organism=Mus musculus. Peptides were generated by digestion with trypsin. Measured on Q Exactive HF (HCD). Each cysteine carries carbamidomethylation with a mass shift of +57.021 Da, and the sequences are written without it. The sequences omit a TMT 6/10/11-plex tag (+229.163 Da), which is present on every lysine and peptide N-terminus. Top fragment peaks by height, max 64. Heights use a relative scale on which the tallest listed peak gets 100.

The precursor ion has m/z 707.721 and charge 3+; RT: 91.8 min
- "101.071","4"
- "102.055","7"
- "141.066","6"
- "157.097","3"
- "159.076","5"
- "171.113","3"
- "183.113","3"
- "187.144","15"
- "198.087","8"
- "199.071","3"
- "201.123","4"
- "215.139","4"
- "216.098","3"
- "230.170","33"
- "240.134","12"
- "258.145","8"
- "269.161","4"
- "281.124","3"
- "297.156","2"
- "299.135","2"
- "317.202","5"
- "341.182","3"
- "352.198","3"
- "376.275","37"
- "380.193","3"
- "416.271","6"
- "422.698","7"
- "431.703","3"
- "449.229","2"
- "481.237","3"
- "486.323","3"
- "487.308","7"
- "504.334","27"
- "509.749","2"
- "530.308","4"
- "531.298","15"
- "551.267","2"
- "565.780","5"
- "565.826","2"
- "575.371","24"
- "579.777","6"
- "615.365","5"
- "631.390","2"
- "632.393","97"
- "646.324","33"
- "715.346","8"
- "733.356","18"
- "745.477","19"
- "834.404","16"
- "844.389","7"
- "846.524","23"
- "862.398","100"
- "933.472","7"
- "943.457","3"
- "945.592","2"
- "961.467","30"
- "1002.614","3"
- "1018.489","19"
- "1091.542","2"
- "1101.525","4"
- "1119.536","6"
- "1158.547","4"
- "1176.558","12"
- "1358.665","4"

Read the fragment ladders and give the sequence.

Precursor m/z = 707.721, charge = 3+, neutral mass = 2120.141 Da.

y series from the C-terminal end, starting value H2O + H+ (19.018):
y1 376.275: +357.257 = K(+229.16)
y2 504.334: +128.059 = Q
y3 575.371: +71.037 = A
y4 632.393: +57.022 = G
y5 745.477: +113.084 = L/I
y6 846.524: +101.047 = T
y7 945.592: +99.068 = V
y8 1002.614: +57.022 = G
Last y ion to MH+: 1118.53 = a gap (residues unknown)

b-ion series, N-terminus onward, starting at 1.007 (a proton):
b1 317.202: +316.195 = S with the terminal +229.16
b2 416.271: +99.069 = V
b3 531.298: +115.027 = D
b4 646.324: +115.026 = D
b5 733.356: +87.032 = S
b6 862.398: +129.042 = E
b7 961.467: +99.069 = V
b8 1018.489: +57.022 = G
b9 1119.536: +101.047 = T
b10 1176.558: +57.022 = G

The match is the peptide SVDDSEVGTGVTIGAQK. Its calculated mass is 2120.137 Da. Caveat: nothing in these steps tells L from I.

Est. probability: 0.99
Ions assigned:
- 376.275: y1 +K
- 504.334: y2 +Q
- 575.371: y3 +A
- 632.393: y4 +G
- 745.477: y5 +I
- 846.524: y6 +T
- 945.592: y7 +V
- 1002.614: y8 +G
- 317.202: b1 +S
- 416.271: b2 +V
- 531.298: b3 +D
- 646.324: b4 +D
- 733.356: b5 +S
- 862.398: b6 +E
- 961.467: b7 +V
- 1018.489: b8 +G
- 1119.536: b9 +T
- 1176.558: b10 +G
- 486.323: y2-H2O
- 487.308: y2-NH3
- 615.365: y4-NH3
- 715.346: b5-H2O
- 844.389: b6-H2O
- 943.457: b7-H2O
- 1101.525: b9-H2O
- 1158.547: b10-H2O
- 1358.665: b12-H2O
- 834.404: a6
- 933.472: a7
- 1091.542: a9
- 141.066: GT-H2O internal
- 157.097: VG internal
- 159.076: GT internal
- 171.113: IG internal
- 183.113: VT-H2O internal
- 187.144: TI-CO internal
- 198.087: GTG-H2O internal
- 201.123: VT internal
- 215.139: TI internal
- 216.098: GTG internal
- 240.134: VGT-H2O internal
- 258.145: VGT internal
- 101.071: imm. Q
- 102.055: imm. E
- 230.170: whole tag